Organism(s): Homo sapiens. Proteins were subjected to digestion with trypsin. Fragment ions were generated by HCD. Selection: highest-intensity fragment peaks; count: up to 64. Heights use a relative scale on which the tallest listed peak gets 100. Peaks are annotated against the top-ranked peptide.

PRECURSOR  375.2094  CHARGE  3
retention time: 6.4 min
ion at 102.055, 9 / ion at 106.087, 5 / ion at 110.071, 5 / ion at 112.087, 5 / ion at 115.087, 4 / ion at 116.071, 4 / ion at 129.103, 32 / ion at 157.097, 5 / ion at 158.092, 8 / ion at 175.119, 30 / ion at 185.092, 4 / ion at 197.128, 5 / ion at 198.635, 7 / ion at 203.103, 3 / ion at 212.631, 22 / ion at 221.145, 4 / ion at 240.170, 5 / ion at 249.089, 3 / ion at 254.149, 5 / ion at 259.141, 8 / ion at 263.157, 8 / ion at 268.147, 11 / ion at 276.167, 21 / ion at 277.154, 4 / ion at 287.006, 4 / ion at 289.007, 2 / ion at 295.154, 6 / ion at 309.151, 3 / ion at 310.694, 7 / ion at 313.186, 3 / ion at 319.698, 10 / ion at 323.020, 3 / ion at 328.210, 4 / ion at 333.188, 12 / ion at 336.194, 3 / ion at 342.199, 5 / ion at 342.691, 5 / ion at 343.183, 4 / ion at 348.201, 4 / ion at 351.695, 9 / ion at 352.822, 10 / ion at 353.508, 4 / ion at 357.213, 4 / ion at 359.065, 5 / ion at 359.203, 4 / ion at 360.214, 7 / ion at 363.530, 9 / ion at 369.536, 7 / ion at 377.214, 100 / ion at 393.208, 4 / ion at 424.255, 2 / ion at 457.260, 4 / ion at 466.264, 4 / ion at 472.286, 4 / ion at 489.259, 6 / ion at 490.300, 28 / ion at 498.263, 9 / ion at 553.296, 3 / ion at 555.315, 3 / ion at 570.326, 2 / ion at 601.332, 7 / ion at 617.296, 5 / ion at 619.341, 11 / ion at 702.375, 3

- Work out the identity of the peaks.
  102.055: Imm-E; 112.087: Imm-R-NH3; 129.103: b2²⁺; 158.092: y1-NH3; 175.119: y1; 185.092: int(TT-H2O); 203.103: int(TT); 240.170: b2-NH3; 249.089: int(TM[Oxidation]); 259.141: y2-NH3; 276.167: y2; 309.151: b5-NH3²⁺; 359.203: y3-H2O; 369.536: prec-NH3³⁺; 377.214: y3; 466.264: y8-CH4SO²⁺; 472.286: y4-H2O; 489.259: y8-H2O²⁺; 490.300: y4; 498.263: y8²⁺; 570.326: b5-CH4SO; 601.332: y5-H2O; 617.296: b5-NH3; 619.341: y5; 702.375: y6-CH4SO

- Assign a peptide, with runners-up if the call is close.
  KKTM[Oxidation]ELTTR (0.99)

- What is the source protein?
  Aquaporin-5 (AQP5, P55064), residues 257 to 265.